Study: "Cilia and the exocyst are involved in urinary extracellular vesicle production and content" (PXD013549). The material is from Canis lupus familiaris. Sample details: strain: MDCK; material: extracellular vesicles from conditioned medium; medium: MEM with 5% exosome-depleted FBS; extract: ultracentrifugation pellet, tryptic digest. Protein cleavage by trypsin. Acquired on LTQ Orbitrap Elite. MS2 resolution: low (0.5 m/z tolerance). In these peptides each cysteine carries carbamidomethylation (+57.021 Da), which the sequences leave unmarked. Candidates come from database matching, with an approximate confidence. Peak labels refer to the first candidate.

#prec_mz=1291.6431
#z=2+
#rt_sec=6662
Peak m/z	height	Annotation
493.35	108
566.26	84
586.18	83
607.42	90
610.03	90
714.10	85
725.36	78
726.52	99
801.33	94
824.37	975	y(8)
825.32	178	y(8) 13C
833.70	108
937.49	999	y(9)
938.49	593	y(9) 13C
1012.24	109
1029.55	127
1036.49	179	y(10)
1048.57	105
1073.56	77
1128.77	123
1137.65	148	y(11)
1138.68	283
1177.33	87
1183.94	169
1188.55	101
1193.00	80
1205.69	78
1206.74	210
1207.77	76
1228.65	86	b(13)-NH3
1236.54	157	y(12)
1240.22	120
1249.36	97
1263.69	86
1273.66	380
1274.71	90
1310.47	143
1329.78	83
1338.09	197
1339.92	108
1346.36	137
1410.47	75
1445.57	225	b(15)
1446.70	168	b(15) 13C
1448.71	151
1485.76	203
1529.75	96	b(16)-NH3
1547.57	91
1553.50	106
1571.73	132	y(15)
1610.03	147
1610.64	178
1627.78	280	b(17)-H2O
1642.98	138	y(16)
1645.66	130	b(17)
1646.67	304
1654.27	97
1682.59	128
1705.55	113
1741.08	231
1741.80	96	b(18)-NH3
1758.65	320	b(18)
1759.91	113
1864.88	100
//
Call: VVGGSGPEQEASFTVTVLPSAGSSYR
Posterior probability: 90%
Alternatives: nothing close
Precursor mass error: +2.2 ppm; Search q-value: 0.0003; Observed mass: 2581.272 Da; Order not fixed by the main ion series: V1-E10, S12-T14, P19-R26